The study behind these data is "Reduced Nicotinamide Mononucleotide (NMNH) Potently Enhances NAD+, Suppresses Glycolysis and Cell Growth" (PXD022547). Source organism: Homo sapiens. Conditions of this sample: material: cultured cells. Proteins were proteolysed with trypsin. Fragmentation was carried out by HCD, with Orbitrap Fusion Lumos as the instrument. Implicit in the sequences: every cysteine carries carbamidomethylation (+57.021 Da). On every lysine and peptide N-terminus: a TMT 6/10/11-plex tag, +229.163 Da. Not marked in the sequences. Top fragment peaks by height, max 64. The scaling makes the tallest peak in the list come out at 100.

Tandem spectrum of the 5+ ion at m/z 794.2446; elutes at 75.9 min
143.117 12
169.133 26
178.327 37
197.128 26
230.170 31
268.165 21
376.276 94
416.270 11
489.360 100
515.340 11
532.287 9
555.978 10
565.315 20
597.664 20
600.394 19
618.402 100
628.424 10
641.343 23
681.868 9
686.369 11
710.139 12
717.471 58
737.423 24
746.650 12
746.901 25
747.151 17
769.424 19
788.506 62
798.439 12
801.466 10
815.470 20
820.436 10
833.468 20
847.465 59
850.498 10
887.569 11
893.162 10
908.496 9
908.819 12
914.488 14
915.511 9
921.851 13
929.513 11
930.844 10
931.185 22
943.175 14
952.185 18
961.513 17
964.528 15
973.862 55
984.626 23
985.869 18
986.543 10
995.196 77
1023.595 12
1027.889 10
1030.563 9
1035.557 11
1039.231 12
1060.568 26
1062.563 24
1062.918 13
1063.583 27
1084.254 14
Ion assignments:
169.13: int VP-CO
197.13: int VP
230.17: cleaved tag
268.17: int PVA
376.28: y1
416.27: b2
489.36: y2
515.34: b3
532.29: b13+++
565.32: b14+++
597.66: b15+++
600.39: y3-H2O
618.40: y3
628.42: b4
641.34: b16+++
717.47: y4
769.42: b12++
788.51: y5
798.44: int PMPDK
820.44: int PDKYS
847.47: b14++
887.57: y6
914.49: b21+++
952.19: b22+++
961.51: b16++
984.63: y7
995.20: b23+++
1023.60: y14++
1060.57: b25+++
1084.25: b26+++
Candidates:
  SVVLM[+15.9949]SHLGRPDGVPMPDKYSLEPVAVELK, probability 0.99
Elemental formula: C170[13C]12H299N40[15N]3O50S2 | Mass error: -1.6 ppm | Share of listed intensity explained: 64% | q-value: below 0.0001 | Source protein: Phosphoglycerate kinase 1 (PGK1, P00558) | Organism: Homo sapiens | Measured neutral mass: 3966.187 Da | Order taken from the database: S1-V2, M5-D12, P17-S21